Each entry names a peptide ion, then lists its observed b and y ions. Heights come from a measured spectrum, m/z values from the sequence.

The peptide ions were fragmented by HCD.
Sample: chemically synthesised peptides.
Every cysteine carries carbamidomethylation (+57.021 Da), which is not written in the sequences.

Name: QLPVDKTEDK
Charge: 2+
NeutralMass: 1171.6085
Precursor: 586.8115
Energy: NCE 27
# m/z | Intensity | label
1026.510 | 1 | b9
931.473 | 100 | y8
911.483 | 2 | b8
834.420 | 4 | y7
735.352 | 8 | y6
620.325 | 8 | y5
522.782 | 5 | y9++
492.230 | 4 | y4
466.240 | 71 | y8++
262.140 | 10 | y2
242.150 | 34 | b2
147.113 | 5 | y1
END

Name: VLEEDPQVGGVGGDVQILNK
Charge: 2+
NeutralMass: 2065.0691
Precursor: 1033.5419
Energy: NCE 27
# m/z | Intensity | label
1853.924 | 2 | y18
1724.881 | 3 | y17
1692.844 | 2 | b17
1595.839 | 8 | y16
1579.760 | 2 | b16
1480.812 | 46 | y15
1451.701 | 2 | b15
1383.759 | 2 | y14
1255.700 | 23 | y13
1180.584 | 2 | b12
1156.632 | 100 | y12
1123.563 | 10 | b11
1099.611 | 22 | y11
1042.589 | 7 | y10
1024.495 | 10 | b10
984.008 | 1 | y19++
967.473 | 6 | b9
943.521 | 46 | y9
927.466 | 2 | y18++
910.452 | 35 | b8
886.499 | 8 | y8
862.944 | 2 | y17++
829.478 | 2 | y7
811.383 | 19 | b7
798.423 | 6 | y16++
740.910 | 60 | y15++
714.451 | 9 | y6
615.382 | 11 | y5
586.272 | 29 | b5
487.324 | 12 | y4
471.245 | 6 | b4
374.240 | 24 | y3
342.202 | 13 | b3
261.156 | 18 | y2
213.160 | 18 | b2
147.113 | 4 | y1
END

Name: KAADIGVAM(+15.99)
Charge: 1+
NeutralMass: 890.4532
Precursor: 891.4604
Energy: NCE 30
# m/z | Intensity | label
726.414 | 67 | b8
655.377 | 100 | b7
621.291 | 3 | y6
556.309 | 21 | b6
506.264 | 25 | y5
499.287 | 68 | b5
393.180 | 10 | y4
386.203 | 42 | b4
336.159 | 5 | y3
271.176 | 9 | b3
237.090 | 28 | y2
200.139 | 3 | b2
166.053 | 5 | y1
END

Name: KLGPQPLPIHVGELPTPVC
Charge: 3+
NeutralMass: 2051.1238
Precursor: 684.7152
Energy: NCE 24
# m/z | Intensity | label
1479.868 | 2 | b14
944.593 | 1 | b9
937.549 | 84 | b18++
888.014 | 2 | b17++
839.488 | 100 | b16++
788.964 | 4 | b15++
740.438 | 28 | b14++
734.456 | 1 | b7
683.896 | 6 | b13++
619.374 | 3 | b12++
590.864 | 3 | b11++
573.270 | 3 | y5
541.329 | 2 | b10++
375.170 | 62 | y3
278.117 | 3 | y2
179.048 | 65 | y1
END

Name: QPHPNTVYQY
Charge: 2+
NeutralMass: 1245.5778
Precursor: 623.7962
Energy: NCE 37
# m/z | Intensity | label
937.453 | 14 | b8
774.389 | 56 | b7
675.321 | 49 | b6
363.178 | 45 | b3
338.164 | 14 | b6++
310.140 | 18 | y2
182.081 | 100 | y1
END

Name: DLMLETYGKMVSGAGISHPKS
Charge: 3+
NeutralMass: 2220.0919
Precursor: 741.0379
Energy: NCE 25
# m/z | Intensity | label
1281.622 | 7 | b11
1182.553 | 18 | b10
1051.513 | 11 | b9
996.998 | 53 | y19++
945.958 | 12 | b18++
940.485 | 57 | y10
931.477 | 81 | y18++
874.935 | 100 | y17++
853.453 | 29 | y9
810.414 | 60 | y16++
796.431 | 11 | y8
759.890 | 33 | y15++
748.860 | 6 | b14++
725.394 | 47 | y7
713.341 | 62 | b13++
703.333 | 14 | b6
684.831 | 19 | b12++
678.359 | 20 | y14++
668.373 | 14 | y6
602.285 | 12 | b5
591.780 | 6 | b10++
555.289 | 18 | y5
526.260 | 17 | b9++
473.243 | 18 | b4
470.746 | 28 | y10++
427.230 | 10 | y9++
398.719 | 8 | y8++
363.201 | 8 | y7++
360.159 | 68 | b3
331.198 | 36 | y3
229.118 | 74 | b2
106.050 | 10 | y1
END

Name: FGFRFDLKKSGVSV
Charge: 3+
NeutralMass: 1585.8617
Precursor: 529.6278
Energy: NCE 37
# m/z | Intensity | label
1226.668 | 2 | b10
1139.636 | 5 | b9
1079.609 | 1 | y10
1011.541 | 21 | b8
883.446 | 17 | b7
817.514 | 1 | y8
770.362 | 100 | b6
735.399 | 10 | b13++
720.404 | 22 | y13++
704.430 | 14 | y7
691.883 | 21 | b12++
655.335 | 3 | b5
642.348 | 12 | b11++
618.359 | 23 | y11++
613.838 | 6 | b10++
576.335 | 21 | y6
570.322 | 6 | b9++
540.308 | 5 | y10++
508.267 | 11 | b4
506.274 | 1 | b8++
448.240 | 2 | y5
409.261 | 14 | y8++
385.685 | 2 | b6++
352.719 | 1 | y7++
352.166 | 1 | b3
205.118 | 80 | y2
205.097 | 12 | b2
118.086 | 59 | y1
END

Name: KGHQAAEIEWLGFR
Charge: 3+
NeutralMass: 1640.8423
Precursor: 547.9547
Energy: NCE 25
# m/z | Intensity | label
1150.564 | 5 | b10
1049.542 | 3 | y8
964.485 | 27 | b9
920.499 | 8 | y7
835.442 | 18 | b8
807.415 | 44 | y6
722.358 | 36 | b7
678.372 | 76 | y5
660.838 | 5 | b12++
632.328 | 35 | b11++
593.315 | 6 | b6
575.786 | 58 | b10++
522.278 | 5 | b5
492.293 | 58 | y4
482.746 | 89 | b9++
460.753 | 8 | y7++
451.241 | 3 | b4
418.225 | 55 | b8++
379.209 | 100 | y3
361.683 | 38 | b7++
339.690 | 18 | y5++
323.183 | 3 | b3
322.187 | 6 | y2
297.161 | 9 | b6++
261.643 | 5 | b5++
246.650 | 5 | y4++
175.119 | 5 | y1
END

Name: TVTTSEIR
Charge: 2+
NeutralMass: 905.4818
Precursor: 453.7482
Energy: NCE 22
# m/z | Intensity | label
706.373 | 100 | y6
605.325 | 11 | y5
504.278 | 7 | y4
353.690 | 3 | y6++
302.171 | 3 | b3
288.203 | 2 | y2
201.123 | 33 | b2
END

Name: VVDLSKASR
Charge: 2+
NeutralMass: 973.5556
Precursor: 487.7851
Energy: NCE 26
# m/z | Intensity | label
875.495 | 7 | y8
776.426 | 100 | y7
661.399 | 19 | y6
548.315 | 41 | y5
514.287 | 4 | b5
461.283 | 11 | y4
438.251 | 44 | y8++
427.255 | 2 | b4
388.717 | 50 | y7++
333.188 | 9 | y3
331.203 | 9 | y6++
314.171 | 28 | b3
262.151 | 2 | y2
199.144 | 26 | b2
175.119 | 2 | y1
END

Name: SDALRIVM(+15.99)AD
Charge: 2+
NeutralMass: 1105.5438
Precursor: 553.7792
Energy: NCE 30
# m/z | Intensity | label
1019.519 | 5 | y9
973.514 | 7 | b9
904.492 | 35 | y8
902.476 | 82 | b8
833.455 | 20 | y7
755.441 | 100 | b7
720.371 | 27 | y6
656.373 | 42 | b6
564.270 | 2 | y5
543.289 | 36 | b5
487.260 | 4 | b9++
451.742 | 56 | b8++
451.186 | 5 | y4
387.187 | 6 | b4
378.224 | 18 | b7++
352.117 | 54 | y3
328.690 | 6 | b6++
274.103 | 39 | b3
205.082 | 82 | y2
203.066 | 56 | b2
134.045 | 35 | y1
END